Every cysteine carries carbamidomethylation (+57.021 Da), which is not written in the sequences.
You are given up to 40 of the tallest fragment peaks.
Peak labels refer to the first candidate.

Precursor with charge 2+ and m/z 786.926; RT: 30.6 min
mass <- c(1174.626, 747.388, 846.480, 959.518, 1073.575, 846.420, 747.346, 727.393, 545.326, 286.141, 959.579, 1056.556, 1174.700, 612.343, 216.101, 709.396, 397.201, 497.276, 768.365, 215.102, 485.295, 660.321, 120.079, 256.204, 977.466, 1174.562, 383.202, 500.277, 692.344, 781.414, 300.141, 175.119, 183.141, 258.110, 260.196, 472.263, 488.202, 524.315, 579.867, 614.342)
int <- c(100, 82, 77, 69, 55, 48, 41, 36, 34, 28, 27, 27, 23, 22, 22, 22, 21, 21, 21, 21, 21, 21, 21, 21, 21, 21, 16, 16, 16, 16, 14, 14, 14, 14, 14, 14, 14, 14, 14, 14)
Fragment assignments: 215.102 (b2); 260.196 (y2); 286.141 (b3); 500.277 (b5); 545.326 (y5); 709.396 (b7-H2O); 727.393 (b7); 747.388 (y7); 1056.556 (y10-NH3); 1073.575 (y10); 1174.626 (y11)
Proposed peptides:
1. VDALTNLVSDGEVIK, 0.99
Mods: none
Calculated monoisotopic mass: 1571.8407 Da
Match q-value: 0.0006
Neutral mass: 1571.837 Da

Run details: Organism of origin: Opisthorchis viverrini. The protease here was trypsin. The data come from TripleTOF 6600.